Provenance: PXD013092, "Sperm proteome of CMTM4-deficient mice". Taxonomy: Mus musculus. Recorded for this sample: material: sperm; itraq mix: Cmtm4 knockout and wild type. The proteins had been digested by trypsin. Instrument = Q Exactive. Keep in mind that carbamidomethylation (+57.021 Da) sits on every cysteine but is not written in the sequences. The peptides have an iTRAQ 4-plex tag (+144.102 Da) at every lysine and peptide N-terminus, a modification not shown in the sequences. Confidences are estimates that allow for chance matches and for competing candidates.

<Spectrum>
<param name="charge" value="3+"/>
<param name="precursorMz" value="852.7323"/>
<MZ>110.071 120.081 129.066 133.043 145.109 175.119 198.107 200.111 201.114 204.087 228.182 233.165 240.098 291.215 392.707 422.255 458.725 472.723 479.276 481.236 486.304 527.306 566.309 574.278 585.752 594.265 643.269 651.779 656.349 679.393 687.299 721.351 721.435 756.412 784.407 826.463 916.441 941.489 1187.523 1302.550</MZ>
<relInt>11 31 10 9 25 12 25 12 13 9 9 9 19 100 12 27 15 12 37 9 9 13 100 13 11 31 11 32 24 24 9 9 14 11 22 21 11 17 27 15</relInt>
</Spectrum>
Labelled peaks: 291.215 (y1), 566.309 (y4), 479.276 (y3), 651.779 (b9^2), 594.265 (b8^2), 120.081 (F immonium), 1187.523 (b8), 422.255 (y2), 145.109 (cleaved tag), 679.393 (y5), 656.349 (b4), 784.407 (b5), 826.463 (y6), 941.489 (y7), 1302.550 (b9), 527.306 (b3), 392.707 (b5^2), 472.723 (b6^2), 585.752 (b8-17^2), 643.269 (b9-17^2), 756.412 (a5), 133.043 (C(cam) immonium), 687.299 (b10^2)
Best hit: RPEEQCQDN(deam)AELDFISGMK (near certain, 99%)
Elemental formula: C101[13C]6H170N28[15N]2O38S2
Monoisotopic mass: 2555.1876 Da
Matched intensity: 75%
Backbone bonds with an ion: 14 of 18
From protein: A-kinase anchor protein 4 (Akap4, Q60662)
Location: 671-689
Protein's organism: Mus musculus
Precursor neutral mass: 2555.175 Da
Order not fixed by the main ion series: R1-E3, Q7-D8, E11-L12